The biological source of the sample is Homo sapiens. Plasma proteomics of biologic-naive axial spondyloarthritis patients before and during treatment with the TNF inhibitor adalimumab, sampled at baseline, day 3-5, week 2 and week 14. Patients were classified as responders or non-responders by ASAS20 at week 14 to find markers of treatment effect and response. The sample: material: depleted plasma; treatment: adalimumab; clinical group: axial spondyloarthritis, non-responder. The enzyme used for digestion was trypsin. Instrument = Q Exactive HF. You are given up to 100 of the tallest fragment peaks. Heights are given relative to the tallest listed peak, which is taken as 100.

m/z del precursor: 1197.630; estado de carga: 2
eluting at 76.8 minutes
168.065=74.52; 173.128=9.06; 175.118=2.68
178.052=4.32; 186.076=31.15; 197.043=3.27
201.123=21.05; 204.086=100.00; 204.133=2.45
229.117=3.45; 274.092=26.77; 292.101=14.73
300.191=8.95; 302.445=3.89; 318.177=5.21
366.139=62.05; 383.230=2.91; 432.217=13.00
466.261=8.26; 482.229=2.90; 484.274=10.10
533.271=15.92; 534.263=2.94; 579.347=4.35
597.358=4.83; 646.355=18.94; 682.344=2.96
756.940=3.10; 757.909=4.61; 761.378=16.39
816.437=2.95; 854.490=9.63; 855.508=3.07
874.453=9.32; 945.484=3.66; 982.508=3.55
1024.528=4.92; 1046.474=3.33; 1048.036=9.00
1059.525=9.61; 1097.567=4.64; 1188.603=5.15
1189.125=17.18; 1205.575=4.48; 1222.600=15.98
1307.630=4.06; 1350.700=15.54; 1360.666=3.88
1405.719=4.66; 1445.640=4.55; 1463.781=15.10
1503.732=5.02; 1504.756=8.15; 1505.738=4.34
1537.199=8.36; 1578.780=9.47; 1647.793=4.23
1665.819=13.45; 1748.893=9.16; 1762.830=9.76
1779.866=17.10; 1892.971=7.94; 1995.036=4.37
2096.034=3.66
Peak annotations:
m/z 204.133: y2
m/z 318.177: y3
m/z 432.217: y4
m/z 533.271: y5
m/z 646.355: y6
m/z 761.378: y7
m/z 874.453: y8
m/z 945.484: y9
m/z 1059.525: y10
m/z 1222.600: y11
m/z 1350.700: y12
m/z 1463.781: y13
m/z 1665.819: y15
m/z 1779.866: y16
m/z 1892.971: y17
m/z 1048.036: y19++
m/z 1097.567: y20++
m/z 201.123: b2
m/z 300.191: b3
m/z 816.437: b8
m/z 1748.893: b16
m/z 1205.575: y11-NH3
m/z 1762.830: y16-NH3
m/z 383.230: b4-H2O
m/z 484.274: b5-H2O
m/z 597.358: b6-H2O
m/z 173.128: a2
m/z 1188.603: precursor-H2O++
m/z 1189.125: precursor-NH3++
m/z 229.117: internal DL
Proposed peptide: SLVTTLNSDLKYNALDLTNNGK (0.99)
Modified residues: none
Elemental formula: C103H172N28O37
Theoretical neutral mass: 2393.2438 Da
Intensity explained: 41%
Bond coverage: 18 of 21
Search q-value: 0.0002
From protein: Apolipoprotein B-100 (APOB, P04114)
Protein's organism: Homo sapiens
Neutral mass: 2393.245 Da
Residues the ladder does not order: S1-L2, G21-K22